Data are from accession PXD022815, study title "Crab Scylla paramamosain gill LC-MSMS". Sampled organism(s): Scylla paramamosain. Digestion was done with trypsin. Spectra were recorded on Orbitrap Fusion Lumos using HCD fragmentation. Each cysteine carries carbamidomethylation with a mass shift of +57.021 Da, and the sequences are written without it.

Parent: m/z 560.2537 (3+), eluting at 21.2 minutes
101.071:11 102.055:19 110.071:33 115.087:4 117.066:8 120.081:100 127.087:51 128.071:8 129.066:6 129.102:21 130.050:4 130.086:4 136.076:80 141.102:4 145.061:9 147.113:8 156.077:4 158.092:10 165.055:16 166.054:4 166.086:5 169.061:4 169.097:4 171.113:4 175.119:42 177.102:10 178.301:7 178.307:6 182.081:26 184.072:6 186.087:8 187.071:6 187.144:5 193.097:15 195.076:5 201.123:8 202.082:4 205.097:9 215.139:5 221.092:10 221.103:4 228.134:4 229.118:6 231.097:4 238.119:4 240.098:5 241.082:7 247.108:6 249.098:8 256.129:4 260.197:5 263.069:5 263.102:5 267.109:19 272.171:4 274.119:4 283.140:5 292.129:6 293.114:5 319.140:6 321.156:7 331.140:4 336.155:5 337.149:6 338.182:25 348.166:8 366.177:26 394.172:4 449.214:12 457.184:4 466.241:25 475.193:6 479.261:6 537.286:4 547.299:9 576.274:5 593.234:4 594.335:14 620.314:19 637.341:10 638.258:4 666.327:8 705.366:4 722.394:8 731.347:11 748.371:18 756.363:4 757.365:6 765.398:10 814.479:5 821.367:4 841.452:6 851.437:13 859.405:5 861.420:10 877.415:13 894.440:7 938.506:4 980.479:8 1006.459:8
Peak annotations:
101.07 → imm(Q)
102.06 → imm(E)
117.07 → a2
120.08 → imm(F)
136.08 → imm(Y)
145.06 → b2
158.09 → y1-NH3
175.12 → y1
177.10 → internal GF-CO
184.07 → internal GSG-H2O
193.10 → internal GY-CO
202.08 → internal GSG
205.10 → internal GF
221.09 → internal GY
274.12 → b3-H2O
292.13 → b3
293.11 → internal YE
321.16 → y2-NH3
331.14 → b4-H2O
338.18 → y2
449.21 → y3-NH3
466.24 → y3
475.19 → b6-H2O
620.31 → y4-NH3
637.34 → y4
638.26 → b7-H2O
748.37 → y5-NH3
765.40 → y5
877.42 → y6-NH3
894.44 → y6
1006.46 → y7-NH3
First choice: SGFGSGYEEQK[Carbamyl]QYR, 0.90
Formula: C72H103N21O26; Explained intensity: 48%; Source protein: Chitin-binding type-4 domain-containing protein (O3P69_002488, A0AAW0UNA1); Protein positions: 223-236; Organism: Scylla paramamosain; Neutral mass: 1677.739 Da; Order taken from the database: S1-G2, G4-E8